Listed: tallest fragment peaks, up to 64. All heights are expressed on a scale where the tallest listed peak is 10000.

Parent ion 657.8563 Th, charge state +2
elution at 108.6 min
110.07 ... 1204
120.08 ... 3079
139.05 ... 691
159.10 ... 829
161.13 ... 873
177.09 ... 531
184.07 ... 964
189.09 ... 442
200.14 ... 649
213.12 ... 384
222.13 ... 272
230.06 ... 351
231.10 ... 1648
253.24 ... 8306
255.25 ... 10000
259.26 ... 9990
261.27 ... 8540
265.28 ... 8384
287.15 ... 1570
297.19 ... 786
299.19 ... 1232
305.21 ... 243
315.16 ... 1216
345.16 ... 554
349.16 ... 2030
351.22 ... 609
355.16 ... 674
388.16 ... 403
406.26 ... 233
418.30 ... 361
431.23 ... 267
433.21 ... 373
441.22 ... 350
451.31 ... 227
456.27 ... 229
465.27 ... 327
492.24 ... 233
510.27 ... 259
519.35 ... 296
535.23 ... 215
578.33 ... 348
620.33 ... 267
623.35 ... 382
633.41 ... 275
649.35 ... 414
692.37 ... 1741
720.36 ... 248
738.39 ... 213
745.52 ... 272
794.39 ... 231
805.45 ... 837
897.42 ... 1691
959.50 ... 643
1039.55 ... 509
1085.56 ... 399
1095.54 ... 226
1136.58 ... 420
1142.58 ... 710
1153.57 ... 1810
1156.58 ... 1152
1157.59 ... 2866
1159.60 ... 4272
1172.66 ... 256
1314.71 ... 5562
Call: [+304.2071]-LC[+57.0215]NIFSTR (confidence 90%)
Modified residues: a TMTpro tag on the N-terminus and carbamidomethylation on C2
Theoretical neutral mass: 1313.7086 Da
Precursor error: -8.1 ppm
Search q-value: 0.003
Order taken from the database: F5-S6, T7-R8
Peak assignments: 120.08 (imm F) | 305.21 (cleaved tag) | 418.30 (b1) | 510.27 (y4) | 578.33 (b2) | 623.35 (y5) | 649.35 (p-NH3++) | 692.37 (b3) | 720.36 (y6-NH3) | 805.45 (b4) | 897.42 (y7) | 1039.55 (b6) | 1314.71 (p)

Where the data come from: Species of origin: Cricetulus griseus. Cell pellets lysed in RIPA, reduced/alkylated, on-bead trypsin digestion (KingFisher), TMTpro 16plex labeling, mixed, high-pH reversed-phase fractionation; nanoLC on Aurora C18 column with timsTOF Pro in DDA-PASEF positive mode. Conditions of this sample: run type: fraction series; strain: CHO-K1 GS; material: cells; extract: tryptic peptides, high pH reversed-phase fraction; fraction: fraction 4. The sample was digested using trypsin. Data were collected on timsTOF Pro.